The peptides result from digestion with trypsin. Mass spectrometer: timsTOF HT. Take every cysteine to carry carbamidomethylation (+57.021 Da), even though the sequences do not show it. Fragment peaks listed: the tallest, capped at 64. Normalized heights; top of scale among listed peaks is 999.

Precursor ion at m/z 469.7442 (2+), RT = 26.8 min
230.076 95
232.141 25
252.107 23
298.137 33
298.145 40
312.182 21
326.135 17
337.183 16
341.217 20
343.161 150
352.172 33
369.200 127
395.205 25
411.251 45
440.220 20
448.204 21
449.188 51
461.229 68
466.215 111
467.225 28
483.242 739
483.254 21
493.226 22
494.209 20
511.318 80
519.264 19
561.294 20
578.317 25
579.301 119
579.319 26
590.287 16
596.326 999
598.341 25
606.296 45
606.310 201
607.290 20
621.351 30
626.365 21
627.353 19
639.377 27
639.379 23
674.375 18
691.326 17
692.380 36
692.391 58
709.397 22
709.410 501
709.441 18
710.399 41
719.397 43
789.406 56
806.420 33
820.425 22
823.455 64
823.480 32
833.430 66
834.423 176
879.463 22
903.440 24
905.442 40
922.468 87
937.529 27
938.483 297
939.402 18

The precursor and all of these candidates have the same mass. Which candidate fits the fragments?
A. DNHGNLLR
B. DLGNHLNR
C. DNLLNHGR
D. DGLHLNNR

Candidate C. Per candidate, the matched b and y ions number 3 for A, 1 for B, 8 for C and 1 for D.

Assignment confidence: very high
Interpreted peaks: 232.14 y2+ +GR | 369.20 y3+ +H | 483.24 y4+ +N | 596.33 y5+ +L | 709.41 y6+ +L | 823.46 y7+ +N | 230.08 b2+ +DN | 343.16 b3+ +L | 352.17 y3-NH3+ | 466.22 y4-NH3+ | 579.30 y5-NH3+ | 692.38 y6-NH3+ | 806.42 y7-NH3+ | 326.14 b3-NH3+ | 461.23 precursor-NH3++ | 938.48 precursor+ | 252.11 int(NH) | 341.22 int(NLL)